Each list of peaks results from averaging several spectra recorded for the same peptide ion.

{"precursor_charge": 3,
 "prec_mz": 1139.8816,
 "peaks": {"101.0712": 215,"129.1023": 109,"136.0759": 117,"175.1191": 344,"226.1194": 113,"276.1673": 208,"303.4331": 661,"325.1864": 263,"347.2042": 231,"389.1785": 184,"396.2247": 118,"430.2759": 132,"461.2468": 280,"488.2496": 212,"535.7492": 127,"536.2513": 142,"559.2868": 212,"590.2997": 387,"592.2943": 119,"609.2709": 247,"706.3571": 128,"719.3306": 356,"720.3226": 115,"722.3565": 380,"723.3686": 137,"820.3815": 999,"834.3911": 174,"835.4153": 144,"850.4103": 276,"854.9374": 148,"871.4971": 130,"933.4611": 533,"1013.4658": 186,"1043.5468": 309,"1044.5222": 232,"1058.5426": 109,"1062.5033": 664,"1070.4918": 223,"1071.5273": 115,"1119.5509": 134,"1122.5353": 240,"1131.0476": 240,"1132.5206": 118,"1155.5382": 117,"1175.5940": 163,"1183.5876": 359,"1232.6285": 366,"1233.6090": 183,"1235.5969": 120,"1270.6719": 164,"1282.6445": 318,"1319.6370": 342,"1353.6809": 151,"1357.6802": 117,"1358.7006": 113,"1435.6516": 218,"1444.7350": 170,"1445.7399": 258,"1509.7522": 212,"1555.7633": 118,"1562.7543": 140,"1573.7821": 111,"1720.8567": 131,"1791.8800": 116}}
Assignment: KM[Oxidation]DAFIQYGIVAGVQAM[Oxidation]QDSGLEITEENATR
Confidence: 99%
PTMs: oxidation on M2 and oxidation on M17
Elemental formula: C145H233N39O52S2
Monoisotopic mass: 3416.6228 Da
From protein: 3-oxoacyl-[acyl-carrier-protein] synthase 2 (fabF, P0AAI5)
Protein positions: 70-100
Residues whose order the peaks leave open: K1-F5, G13-V14, Q15-A16, Q18-D19
Ions assigned:
m/z 101.0712: imm Q
m/z 136.0759: imm Y
m/z 175.1191: y1+
m/z 276.1673: y2+
m/z 347.2042: y3+
m/z 461.2468: y4+
m/z 535.7492: b9++
m/z 536.2513: b9++ M+1
m/z 590.2997: y5+
m/z 592.2943: b10++
m/z 609.2709: b5+
m/z 719.3306: y6+
m/z 720.3226: y6+ M+1
m/z 722.3565: b6+
m/z 723.3686: b6+ M+1
m/z 820.3815: y7+
m/z 850.4103: b7+
m/z 854.9374: b16++
m/z 933.4611: y8+
m/z 1013.4658: b8+
m/z 1062.5033: y9+
m/z 1070.4918: b9+
m/z 1175.5940: y10+
m/z 1183.5876: b10+
m/z 1232.6285: y11+
m/z 1282.6445: b11+
m/z 1319.6370: y12+
m/z 1353.6809: b12+
m/z 1509.7522: b14+
m/z 1562.7543: y14+

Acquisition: Derived from Escherichia coli. The fragments were produced by HCD.